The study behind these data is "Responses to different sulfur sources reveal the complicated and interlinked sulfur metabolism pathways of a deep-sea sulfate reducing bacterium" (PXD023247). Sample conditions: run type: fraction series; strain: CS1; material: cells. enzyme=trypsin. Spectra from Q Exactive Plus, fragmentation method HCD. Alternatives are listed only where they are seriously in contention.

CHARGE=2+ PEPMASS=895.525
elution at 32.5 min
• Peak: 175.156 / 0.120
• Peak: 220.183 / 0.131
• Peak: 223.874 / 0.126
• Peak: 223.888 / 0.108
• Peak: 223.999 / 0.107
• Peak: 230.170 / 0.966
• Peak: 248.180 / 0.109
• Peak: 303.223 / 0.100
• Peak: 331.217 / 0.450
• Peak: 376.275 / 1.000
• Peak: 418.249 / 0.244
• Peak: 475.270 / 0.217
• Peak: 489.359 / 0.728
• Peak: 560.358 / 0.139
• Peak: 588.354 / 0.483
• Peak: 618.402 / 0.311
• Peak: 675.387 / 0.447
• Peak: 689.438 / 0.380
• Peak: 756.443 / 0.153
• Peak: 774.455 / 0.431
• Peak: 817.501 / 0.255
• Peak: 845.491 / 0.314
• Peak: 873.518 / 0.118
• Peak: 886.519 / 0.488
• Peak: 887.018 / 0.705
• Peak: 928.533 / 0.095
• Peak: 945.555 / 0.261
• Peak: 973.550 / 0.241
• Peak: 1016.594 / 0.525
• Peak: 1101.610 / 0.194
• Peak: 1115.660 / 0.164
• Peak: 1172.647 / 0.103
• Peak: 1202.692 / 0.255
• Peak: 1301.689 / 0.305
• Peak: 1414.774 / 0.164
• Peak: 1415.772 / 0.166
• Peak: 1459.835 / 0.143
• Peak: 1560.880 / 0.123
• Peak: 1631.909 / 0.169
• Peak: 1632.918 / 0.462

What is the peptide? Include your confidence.
1. (+229.16)-TSGLSVAQQAELK(+229.16) (confident)

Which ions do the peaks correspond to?
y1 at 376.275; y2 at 489.359; y3 at 618.402; y4 at 689.438; y5 at 817.501; y6 at 945.555; y7 at 1016.594; y8 at 1115.660; y9 at 1202.692; y12 at 1459.835; b1 at 331.217; b2 at 418.249; b3 at 475.270; b4 at 588.354; b5 at 675.387; b6 at 774.455; b7 at 845.491; b8 at 973.550; b9 at 1101.610; b10 at 1172.647; b11 at 1301.689; b12 at 1414.774; y6-NH3 at 928.533; b6-H2O at 756.443; a1 at 303.223; a4 at 560.358; p-H2O^2 at 886.519; p-NH3^2 at 887.018; cleaved tag at 230.170; b12+i at 1415.772

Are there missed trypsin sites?
No missed cleavages.

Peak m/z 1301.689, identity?
What appears at m/z 1301.689 is b11, namely the first 11 residues (TSGLSVAQQAE), charge 1+.